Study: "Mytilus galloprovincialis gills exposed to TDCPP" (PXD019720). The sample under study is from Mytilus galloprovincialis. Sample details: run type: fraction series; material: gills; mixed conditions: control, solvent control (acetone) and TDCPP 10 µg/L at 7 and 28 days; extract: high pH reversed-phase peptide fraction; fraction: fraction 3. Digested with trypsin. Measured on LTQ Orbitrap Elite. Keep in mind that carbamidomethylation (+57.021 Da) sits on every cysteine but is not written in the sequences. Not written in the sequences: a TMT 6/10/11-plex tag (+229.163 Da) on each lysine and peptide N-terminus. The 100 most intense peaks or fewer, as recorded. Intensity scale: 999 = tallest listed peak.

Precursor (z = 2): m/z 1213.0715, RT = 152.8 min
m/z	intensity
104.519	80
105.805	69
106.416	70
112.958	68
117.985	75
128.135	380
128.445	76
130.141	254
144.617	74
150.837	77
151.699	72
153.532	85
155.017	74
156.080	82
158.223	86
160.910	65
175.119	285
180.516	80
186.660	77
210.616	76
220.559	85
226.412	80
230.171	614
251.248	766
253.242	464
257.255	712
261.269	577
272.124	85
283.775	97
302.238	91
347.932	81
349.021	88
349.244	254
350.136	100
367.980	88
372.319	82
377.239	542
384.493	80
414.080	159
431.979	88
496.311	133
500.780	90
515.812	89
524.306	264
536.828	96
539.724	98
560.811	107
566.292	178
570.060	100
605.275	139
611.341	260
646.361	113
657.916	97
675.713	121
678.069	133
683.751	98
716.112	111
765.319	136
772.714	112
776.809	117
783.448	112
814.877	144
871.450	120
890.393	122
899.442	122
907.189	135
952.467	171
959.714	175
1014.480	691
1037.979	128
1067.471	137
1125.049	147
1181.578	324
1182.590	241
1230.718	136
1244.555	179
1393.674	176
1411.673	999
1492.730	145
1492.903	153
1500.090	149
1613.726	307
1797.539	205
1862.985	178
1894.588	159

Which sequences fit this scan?
FFSSNSDTEQTSLGEYVER (99%)

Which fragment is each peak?
mz,ion
175.119,y1+
566.292,y4+
952.467,y8+
1181.578,y10+
1411.673,y12+
1613.726,y14+
377.239,b1+
524.306,b2+
611.341,b3+
899.442,b6+
1014.480,b7+
1244.555,b9+
1393.674,y12-H2O+
349.244,a1+
496.311,a2+
871.450,a6+
350.136,int GEY
230.171,cleaved tag
128.135,tag reporter
130.141,tag reporter
1182.590,y10+ 13C